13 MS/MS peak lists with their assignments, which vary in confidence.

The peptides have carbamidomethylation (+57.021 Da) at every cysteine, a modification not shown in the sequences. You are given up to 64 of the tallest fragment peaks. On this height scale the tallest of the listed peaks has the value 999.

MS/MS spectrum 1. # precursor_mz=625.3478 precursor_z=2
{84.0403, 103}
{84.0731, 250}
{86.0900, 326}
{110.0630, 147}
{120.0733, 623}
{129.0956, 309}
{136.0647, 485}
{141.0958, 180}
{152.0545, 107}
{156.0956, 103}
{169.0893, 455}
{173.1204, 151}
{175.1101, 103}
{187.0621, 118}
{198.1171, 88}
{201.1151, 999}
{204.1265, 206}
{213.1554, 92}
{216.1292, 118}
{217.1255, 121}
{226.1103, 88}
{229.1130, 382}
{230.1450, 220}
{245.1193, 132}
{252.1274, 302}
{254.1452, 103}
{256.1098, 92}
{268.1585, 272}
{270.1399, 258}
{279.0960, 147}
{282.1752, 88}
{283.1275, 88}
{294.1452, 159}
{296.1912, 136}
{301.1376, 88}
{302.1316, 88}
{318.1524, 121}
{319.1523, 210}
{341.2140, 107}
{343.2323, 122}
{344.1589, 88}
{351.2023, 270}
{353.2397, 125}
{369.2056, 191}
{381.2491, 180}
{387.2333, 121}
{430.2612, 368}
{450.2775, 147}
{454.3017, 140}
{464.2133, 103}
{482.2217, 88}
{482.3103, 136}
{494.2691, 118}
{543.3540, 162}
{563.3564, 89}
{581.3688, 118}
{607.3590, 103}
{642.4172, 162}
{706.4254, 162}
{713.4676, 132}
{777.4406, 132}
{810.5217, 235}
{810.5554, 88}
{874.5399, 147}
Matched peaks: 294.1452 = y2; 494.2691 = y4; 607.3590 = y5; 706.4254 = y6; 777.4406 = y7; 543.3540 = y5-CH4SO; 713.4676 = y7-CH4SO; 810.5217 = y8-CH4SO
Shortlist:
- DIFPAVLSLM[Oxidation]K | 90%
Molecular formula: C58H96N12O16S | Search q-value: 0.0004 | Species: Bacillus subtilis

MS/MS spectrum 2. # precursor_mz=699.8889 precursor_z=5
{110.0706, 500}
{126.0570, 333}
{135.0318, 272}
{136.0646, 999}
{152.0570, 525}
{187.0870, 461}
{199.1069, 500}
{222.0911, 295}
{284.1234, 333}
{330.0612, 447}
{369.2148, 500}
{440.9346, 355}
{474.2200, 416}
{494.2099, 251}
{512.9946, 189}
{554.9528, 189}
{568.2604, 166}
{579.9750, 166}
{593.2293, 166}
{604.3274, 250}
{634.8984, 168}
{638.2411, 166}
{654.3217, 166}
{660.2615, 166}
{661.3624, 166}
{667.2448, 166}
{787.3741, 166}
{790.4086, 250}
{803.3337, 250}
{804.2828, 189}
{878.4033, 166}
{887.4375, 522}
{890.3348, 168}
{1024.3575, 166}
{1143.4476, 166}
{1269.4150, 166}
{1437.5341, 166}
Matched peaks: 604.3274 = y5; 661.3624 = y6; 790.4086 = y7; 887.4375 = y8; 474.2200 = y4-NH3; 667.2448 = b6-NH3; 804.2828 = b7-NH3; 890.3348 = b8-H2O; 1437.5341 = b27-H2O^2; 284.1234 = int. PEG; 110.0706 = immonium H
Shortlist:
- ESTHDNHSDSSTHEEM[Oxidation]DHSGSADVPEGLQESK | 60%

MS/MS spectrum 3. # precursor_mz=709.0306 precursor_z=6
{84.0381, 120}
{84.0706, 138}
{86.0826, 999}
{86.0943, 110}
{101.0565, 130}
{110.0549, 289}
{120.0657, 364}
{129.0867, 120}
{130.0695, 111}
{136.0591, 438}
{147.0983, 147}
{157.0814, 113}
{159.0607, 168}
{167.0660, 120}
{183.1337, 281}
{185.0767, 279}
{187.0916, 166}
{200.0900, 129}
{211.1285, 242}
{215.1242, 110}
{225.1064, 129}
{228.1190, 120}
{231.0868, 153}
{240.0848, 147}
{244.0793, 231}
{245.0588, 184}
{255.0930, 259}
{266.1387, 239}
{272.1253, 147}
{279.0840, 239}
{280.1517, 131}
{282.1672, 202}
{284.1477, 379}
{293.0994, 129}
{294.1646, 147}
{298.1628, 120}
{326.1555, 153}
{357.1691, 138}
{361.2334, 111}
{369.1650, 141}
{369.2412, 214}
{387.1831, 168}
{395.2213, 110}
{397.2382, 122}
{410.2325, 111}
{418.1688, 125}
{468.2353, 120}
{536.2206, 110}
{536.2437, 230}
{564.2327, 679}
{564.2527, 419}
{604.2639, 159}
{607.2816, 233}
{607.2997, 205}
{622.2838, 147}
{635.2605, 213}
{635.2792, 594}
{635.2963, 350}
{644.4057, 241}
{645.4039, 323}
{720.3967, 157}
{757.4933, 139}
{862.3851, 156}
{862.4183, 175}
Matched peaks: 395.2213 = y3; 564.2327 = b4; 635.2792 = b5; 862.4183 = b8; 418.1688 = b3-NH3; 536.2437 = a4; 607.2816 = a5; 86.0943 = immonium L/I
Shortlist:
- DRYEAIGGISPLAQITEQQAHNLEQHLNEIQDEITFK | 60%

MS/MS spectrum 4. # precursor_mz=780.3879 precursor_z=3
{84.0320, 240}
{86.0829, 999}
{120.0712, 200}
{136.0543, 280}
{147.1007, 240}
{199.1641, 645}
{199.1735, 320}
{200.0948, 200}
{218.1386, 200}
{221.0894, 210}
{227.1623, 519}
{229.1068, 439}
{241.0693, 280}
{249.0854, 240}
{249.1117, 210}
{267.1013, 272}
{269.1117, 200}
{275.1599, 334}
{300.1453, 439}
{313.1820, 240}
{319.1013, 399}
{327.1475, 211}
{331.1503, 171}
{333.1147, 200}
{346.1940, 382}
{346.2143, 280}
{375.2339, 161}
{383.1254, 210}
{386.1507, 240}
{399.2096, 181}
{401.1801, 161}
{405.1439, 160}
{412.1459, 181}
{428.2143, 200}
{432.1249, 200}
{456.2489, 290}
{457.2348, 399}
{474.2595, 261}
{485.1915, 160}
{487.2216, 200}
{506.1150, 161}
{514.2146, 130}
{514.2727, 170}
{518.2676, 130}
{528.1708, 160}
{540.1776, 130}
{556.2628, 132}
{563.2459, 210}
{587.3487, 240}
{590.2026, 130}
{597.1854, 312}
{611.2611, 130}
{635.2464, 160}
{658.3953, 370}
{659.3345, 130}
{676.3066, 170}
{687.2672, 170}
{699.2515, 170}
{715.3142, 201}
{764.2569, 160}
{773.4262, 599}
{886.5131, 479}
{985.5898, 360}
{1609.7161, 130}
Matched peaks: 346.2143 = y4; 474.2595 = y5; 587.3487 = y6; 658.3953 = y7; 773.4262 = y8; 886.5131 = y9; 985.5898 = y10; 676.3066 = b6; 457.2348 = y5-NH3
Shortlist:
- IIMCSAMGQQSM[Oxidation]VIDAIQAGAK | 40%
- IIM[Oxidation]CSAMGQQSMVIDAIQAGAK | 25%
- IIMCSAM[Oxidation]GQQSMVIDAIQAGAK | 20%
Species: Bacillus subtilis

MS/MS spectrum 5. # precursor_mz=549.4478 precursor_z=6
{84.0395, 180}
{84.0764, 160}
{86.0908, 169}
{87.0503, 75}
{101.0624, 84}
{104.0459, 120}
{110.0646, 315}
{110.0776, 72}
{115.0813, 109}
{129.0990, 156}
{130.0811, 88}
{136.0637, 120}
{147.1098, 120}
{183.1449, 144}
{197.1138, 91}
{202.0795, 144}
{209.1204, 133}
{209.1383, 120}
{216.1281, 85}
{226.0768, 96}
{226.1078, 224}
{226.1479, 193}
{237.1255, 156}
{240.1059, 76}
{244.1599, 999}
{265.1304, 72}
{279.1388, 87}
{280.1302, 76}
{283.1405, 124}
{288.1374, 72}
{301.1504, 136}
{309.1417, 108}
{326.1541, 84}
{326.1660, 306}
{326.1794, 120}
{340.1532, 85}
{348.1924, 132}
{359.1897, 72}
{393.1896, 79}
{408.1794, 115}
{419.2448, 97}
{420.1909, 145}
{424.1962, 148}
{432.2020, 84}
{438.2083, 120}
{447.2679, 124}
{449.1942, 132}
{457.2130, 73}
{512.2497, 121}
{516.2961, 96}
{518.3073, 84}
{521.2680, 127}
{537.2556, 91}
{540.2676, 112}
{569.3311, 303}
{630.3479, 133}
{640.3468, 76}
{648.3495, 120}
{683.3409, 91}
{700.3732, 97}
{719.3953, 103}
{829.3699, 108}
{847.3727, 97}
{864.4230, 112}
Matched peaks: 359.1897 = y3; 569.3311 = y5; 700.3732 = y6; 864.4230 = b8; 683.3409 = y6-NH3; 104.0459 = b2-H2O^2
Shortlist:
- HSKPTQANPQGGISNQEAPIHVSNVMPLDPK | 60%

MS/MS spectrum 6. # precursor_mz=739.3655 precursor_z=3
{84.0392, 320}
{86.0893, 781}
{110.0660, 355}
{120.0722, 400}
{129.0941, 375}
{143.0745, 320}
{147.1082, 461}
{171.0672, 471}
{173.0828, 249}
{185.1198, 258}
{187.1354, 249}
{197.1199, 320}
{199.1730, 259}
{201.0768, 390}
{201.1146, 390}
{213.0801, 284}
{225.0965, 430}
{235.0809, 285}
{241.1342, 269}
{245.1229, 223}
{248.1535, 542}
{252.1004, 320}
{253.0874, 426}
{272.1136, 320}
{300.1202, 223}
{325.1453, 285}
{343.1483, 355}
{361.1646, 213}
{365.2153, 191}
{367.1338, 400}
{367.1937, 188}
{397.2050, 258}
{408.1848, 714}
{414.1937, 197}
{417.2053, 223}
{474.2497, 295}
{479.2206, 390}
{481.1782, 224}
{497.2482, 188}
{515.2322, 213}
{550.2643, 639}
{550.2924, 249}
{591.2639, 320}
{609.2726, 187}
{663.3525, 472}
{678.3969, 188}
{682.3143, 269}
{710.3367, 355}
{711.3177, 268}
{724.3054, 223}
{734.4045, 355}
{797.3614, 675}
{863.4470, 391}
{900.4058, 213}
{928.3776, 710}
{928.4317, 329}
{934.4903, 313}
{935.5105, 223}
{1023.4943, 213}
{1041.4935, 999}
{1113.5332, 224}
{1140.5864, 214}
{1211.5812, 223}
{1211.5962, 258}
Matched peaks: 408.1848 = y3; 479.2206 = y4; 550.2643 = y5; 663.3525 = y6; 682.3143 = b6; 928.3776 = b8; 1211.5812 = b11; 300.1202 = b3-H2O
Shortlist:
- STEINHDMLVAAAEAIAACTK | 90%
Molecular formula: C92H154N26O33S2 | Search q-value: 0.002 | Species: Bacillus subtilis

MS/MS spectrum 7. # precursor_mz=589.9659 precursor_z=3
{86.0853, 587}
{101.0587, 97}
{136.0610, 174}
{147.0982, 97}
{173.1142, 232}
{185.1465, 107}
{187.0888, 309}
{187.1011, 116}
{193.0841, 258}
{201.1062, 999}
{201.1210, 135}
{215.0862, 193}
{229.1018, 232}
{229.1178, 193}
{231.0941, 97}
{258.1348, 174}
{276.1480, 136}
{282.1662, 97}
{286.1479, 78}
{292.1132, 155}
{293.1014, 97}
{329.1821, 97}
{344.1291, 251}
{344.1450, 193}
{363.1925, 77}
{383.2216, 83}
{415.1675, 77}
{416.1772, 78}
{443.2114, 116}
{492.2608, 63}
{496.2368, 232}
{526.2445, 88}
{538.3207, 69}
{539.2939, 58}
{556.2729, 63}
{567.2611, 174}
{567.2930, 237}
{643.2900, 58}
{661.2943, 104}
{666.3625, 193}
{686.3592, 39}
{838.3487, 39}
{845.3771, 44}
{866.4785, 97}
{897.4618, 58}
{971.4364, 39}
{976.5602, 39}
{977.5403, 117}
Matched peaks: 496.2368 = y4; 866.4785 = y8; 229.1178 = b2; 344.1450 = b3; 443.2114 = b4; 661.2943 = b6; 971.4364 = b9-H2O; 201.1210 = a2
Shortlist:
- DIDVMSIQSLVAGYEK | 90%
Molecular formula: C77H126N18O27S | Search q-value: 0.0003 | Species: Bacillus subtilis

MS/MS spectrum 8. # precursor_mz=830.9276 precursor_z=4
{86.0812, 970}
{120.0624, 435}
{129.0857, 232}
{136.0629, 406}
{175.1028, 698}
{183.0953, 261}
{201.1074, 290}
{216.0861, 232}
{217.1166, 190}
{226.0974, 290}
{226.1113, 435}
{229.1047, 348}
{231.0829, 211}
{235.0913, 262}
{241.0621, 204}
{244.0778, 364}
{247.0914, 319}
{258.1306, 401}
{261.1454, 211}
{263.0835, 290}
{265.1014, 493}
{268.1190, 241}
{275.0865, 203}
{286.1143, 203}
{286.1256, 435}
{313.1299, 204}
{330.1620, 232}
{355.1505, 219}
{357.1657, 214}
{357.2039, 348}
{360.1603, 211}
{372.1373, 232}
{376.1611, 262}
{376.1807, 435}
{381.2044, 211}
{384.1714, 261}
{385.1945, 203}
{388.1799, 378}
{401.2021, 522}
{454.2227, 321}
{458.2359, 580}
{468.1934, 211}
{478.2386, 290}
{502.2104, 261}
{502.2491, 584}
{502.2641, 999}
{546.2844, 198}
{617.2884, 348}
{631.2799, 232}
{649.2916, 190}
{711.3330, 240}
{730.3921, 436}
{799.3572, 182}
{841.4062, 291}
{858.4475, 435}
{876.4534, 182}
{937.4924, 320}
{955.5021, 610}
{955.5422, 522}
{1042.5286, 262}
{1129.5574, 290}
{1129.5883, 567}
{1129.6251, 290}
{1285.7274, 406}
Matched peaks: 201.1074 = y3^2; 502.2641 = y4; 617.2884 = y5; 730.3921 = y6; 858.4475 = y7; 955.5021 = y8; 478.2386 = y8^2; 1042.5286 = y9; 1129.5574 = y10; 649.2916 = b5; 841.4062 = y7-NH3; 937.4924 = y8-H2O; 388.1799 = b3-H2O; 631.2799 = b5-H2O
Shortlist:
- EYLNEQGVTEVDGILFDLGVSSPQLDTPER | 90%
Molecular formula: C145H226N36O53 | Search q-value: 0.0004 | Species: Bacillus subtilis

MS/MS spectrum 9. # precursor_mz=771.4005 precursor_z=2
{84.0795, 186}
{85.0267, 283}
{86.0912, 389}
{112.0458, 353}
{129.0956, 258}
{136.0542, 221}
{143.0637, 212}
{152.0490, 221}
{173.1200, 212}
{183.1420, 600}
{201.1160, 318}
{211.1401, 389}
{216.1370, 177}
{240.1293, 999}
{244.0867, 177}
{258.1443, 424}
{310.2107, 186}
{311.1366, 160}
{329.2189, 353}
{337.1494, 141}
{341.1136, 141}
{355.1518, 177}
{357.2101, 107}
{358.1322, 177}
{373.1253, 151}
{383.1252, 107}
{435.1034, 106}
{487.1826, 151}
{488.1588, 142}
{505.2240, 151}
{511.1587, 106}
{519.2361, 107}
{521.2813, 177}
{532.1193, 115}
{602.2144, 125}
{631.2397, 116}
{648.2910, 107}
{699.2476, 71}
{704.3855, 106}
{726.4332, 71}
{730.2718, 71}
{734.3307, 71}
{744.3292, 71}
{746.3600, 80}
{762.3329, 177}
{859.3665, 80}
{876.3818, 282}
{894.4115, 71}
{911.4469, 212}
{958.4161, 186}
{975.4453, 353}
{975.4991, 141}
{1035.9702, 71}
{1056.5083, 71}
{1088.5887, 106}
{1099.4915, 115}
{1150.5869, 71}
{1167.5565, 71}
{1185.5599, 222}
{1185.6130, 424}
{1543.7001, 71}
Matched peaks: 519.2361 = y4; 648.2910 = y5; 762.3329 = y6; 876.3818 = y7; 975.4453 = y8; 1185.5599 = y10; 258.1443 = b3; 357.2101 = b4; 744.3292 = y6-H2O; 958.4161 = y8-NH3; 1167.5565 = y10-H2O; 329.2189 = a4
Shortlist:
- ISGVPIVNNEEDQK | 99%
Molecular formula: C65H108N18O25 | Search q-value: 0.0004 | Species: Bacillus subtilis

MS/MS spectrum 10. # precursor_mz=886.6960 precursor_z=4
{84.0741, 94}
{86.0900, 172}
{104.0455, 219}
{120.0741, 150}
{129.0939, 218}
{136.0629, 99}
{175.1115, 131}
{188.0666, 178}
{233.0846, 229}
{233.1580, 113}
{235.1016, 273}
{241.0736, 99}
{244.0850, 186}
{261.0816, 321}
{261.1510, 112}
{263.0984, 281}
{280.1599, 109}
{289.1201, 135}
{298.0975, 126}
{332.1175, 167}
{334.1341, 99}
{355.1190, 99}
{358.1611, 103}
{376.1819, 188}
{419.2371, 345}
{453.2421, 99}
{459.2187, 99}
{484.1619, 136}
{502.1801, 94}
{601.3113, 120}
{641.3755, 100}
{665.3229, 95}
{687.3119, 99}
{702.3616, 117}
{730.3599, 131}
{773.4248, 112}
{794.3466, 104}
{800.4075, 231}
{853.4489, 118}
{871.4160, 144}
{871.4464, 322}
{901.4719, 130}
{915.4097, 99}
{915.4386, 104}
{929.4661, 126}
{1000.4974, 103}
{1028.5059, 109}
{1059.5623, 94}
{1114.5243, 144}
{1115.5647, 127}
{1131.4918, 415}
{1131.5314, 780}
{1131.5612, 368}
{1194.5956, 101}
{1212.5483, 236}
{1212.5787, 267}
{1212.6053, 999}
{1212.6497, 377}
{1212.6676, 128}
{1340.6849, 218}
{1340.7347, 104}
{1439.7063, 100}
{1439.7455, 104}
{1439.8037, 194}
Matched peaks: 419.2371 = y3; 665.3229 = y5; 915.4097 = y7; 1028.5059 = y8; 1212.5787 = y10; 1340.6849 = y11; 1439.7455 = y12; 601.3113 = b5; 730.3599 = b6; 929.4661 = b8; 1131.4918 = b10; 702.3616 = a6
Shortlist:
- MEALREAQSDVEEGADFLIVKPSLSYMDIMR | 90%
Molecular formula: C153H247N39O51S3 | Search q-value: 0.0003 | Species: Bacillus subtilis

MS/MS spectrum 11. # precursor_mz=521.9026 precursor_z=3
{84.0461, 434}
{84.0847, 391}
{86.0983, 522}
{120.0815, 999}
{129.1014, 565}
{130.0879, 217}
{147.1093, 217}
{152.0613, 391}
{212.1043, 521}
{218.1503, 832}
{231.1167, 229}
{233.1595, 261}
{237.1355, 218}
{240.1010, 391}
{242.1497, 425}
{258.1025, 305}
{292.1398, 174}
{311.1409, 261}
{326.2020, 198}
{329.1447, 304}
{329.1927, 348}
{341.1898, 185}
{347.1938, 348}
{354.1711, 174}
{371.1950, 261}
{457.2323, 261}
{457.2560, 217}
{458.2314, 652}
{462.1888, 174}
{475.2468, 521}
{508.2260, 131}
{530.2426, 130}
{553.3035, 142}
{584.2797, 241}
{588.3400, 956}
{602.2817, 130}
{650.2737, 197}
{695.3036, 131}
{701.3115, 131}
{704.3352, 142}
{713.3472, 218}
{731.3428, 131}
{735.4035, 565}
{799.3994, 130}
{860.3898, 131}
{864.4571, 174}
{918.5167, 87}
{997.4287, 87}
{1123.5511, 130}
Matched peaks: 218.1503 = y2; 347.1938 = y3; 475.2468 = y4; 588.3400 = y5; 735.4035 = y6; 864.4571 = y7; 129.1014 = y1-H2O; 130.0879 = y1-NH3; 457.2323 = y4-H2O; 458.2314 = y4-NH3; 602.2817 = b6-H3PO4; 242.1497 = int. LQ; 329.1447 = int. QEA; 371.1950 = int. LQE; 84.0461 = immonium E-H2O; 86.0983 = immonium L/I; 120.0815 = immonium F
Shortlist:
- SS[Phospho]SKTEEFLQEAK | 35%
- SSS[Phospho]KTEEFLQEAK | 30%
- S[Phospho]SSKTEEFLQEAK | 25%
- SSSKT[Phospho]EEFLQEAK | 10%
Species: Bacillus subtilis

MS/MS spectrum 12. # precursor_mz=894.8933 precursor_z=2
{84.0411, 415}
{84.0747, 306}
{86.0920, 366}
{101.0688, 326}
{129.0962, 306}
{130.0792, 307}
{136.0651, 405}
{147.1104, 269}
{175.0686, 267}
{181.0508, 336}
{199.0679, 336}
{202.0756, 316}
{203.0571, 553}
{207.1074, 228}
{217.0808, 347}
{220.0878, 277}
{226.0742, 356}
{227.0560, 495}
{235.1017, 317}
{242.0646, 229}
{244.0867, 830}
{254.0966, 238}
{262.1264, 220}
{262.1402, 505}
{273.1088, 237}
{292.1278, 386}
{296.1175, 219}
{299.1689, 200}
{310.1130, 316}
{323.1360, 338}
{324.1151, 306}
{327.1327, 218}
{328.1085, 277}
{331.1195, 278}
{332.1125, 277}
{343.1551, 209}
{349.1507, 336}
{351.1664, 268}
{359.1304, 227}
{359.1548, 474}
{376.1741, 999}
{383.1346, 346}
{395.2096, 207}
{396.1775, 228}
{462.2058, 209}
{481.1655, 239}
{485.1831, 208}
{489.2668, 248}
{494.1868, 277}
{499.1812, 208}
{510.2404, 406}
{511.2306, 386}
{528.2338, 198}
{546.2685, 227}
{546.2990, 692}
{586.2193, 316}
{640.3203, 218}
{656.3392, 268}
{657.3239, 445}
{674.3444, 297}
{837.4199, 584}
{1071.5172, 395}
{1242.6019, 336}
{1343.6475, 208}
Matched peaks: 147.1104 = y1; 262.1402 = y2; 489.2668 = y4; 546.2990 = y5; 674.3444 = y6; 837.4199 = y7; 1071.5172 = y9; 1343.6475 = y12; 331.1195 = b3; 359.1548 = y3-NH3; 656.3392 = y6-H2O; 657.3239 = y6-NH3; 586.2193 = b6-H2O; 175.0686 = a2; 349.1507 = int. NSF
Shortlist:
- SDQDTGNSFYQGLNDK | 99%
Molecular formula: C74H109N21O31 | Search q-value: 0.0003 | Species: Bacillus subtilis

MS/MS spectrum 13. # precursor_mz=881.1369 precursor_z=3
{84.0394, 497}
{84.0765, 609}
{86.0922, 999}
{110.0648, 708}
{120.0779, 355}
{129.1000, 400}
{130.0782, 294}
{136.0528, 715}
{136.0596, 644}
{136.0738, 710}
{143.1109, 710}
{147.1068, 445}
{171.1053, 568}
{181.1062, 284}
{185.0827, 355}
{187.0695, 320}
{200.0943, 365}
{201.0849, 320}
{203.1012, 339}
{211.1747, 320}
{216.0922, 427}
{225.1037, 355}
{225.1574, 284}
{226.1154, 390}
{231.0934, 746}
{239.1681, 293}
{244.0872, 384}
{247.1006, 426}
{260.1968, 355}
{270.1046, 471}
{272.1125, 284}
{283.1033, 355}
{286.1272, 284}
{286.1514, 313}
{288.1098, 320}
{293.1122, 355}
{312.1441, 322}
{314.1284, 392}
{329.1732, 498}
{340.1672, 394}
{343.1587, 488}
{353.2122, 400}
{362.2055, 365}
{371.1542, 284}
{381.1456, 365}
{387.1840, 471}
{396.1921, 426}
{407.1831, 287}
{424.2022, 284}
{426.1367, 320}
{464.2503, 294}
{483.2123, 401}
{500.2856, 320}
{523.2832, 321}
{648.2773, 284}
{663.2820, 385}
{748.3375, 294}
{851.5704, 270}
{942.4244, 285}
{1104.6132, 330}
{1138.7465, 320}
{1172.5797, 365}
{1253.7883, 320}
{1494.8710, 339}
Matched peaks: 260.1968 = y2; 1138.7465 = y10; 1494.8710 = y14-H3PO4; 396.1921 = b5-H2O
Shortlist:
- GLADGLVSGAAHS[Phospho]TADTVRPALQIIK | 25%
- GLADGLVSGAAHST[Phospho]ADTVRPALQIIK | 20%
- GLADGLVS[Phospho]GAAHSTADTVRPALQIIK | 10%
- GLADGLVSGAAHSTADT[Phospho]VRPALQIIK | 5%

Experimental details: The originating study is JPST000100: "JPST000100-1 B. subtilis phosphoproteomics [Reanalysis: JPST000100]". In terms of species, the sample is from Bacillus subtilis. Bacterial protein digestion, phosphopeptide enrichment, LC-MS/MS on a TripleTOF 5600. Proteolysis: trypsin. The peptides were measured on TripleTOF 5600.